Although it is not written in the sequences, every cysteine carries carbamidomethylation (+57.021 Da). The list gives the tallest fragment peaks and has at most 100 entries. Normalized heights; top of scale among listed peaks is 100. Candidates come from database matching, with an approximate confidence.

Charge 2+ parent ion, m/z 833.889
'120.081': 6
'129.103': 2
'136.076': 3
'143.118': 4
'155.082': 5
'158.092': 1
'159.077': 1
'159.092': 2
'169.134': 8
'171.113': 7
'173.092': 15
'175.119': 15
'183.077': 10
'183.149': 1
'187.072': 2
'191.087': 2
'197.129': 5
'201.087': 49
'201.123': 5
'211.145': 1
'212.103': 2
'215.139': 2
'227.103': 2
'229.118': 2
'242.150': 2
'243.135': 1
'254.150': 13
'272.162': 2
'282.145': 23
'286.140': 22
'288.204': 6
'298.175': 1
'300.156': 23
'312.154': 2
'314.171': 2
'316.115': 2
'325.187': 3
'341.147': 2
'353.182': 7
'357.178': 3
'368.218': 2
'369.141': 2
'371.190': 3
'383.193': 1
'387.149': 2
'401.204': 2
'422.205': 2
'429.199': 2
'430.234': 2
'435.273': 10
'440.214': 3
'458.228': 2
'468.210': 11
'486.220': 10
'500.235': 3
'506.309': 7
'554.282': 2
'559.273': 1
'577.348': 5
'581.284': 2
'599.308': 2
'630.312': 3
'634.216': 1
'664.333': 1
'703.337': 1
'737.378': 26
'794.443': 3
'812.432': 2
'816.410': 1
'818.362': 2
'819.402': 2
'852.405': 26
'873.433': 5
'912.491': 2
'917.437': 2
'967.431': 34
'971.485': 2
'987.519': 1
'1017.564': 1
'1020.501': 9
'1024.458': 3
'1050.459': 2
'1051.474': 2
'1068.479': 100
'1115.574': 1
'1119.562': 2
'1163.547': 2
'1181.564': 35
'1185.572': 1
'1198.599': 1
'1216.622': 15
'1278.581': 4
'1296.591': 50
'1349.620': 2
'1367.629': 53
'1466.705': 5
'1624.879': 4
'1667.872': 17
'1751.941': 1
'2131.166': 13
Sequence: EAVADITDDCAAFLR
Estimated confidence: 0.99
Also possible: none close
Mods: only the fixed ones; Formula: C70H111N19O26S; Monoisotopic mass: 1665.7668 Da; Bond coverage: 13 of 14; Protein's organism: Streptomyces rimosus; Neutral mass: 1665.763 Da
Peak annotations: y1 (175.119), y2 (288.204), y3 (435.273), y4 (506.309), y5 (577.348), y6 (737.378), y7 (852.405), y8 (967.431), y9 (1068.479), y10 (1181.564), y11 (1296.591), y12 (1367.629), y13 (1466.705), b2 (201.087), b3 (300.156), b4 (371.190), b5 (486.220), b6 (599.308), y1-17 (158.092), y10-18 (1163.547), y11-18 (1278.581), y12-18 (1349.620), b2-18 (183.077), b3-18 (282.145), b4-18 (353.182), b5-18 (468.210), a2 (173.092), a3 (272.162), a5 (458.228), int. AV-28 (143.118), int. AD-28 (159.077), int. AV (171.113), int. AD (187.072), int. IT-18 (197.129), int. DI-28 (201.123), int. IT (215.139), int. DI (229.118), int. AVA (242.150), int. VAD (286.140), int. AVAD (357.178), int. ADIT (401.204), imm. F (120.081)

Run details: In terms of species, the sample is from Streptomyces rimosus subsp. rimosus. Sample conditions: material: cells. The protease here was trypsin. Acquisition instrument: Q Exactive HF. The software merged each recognised isotope cluster into one peak at charge 1.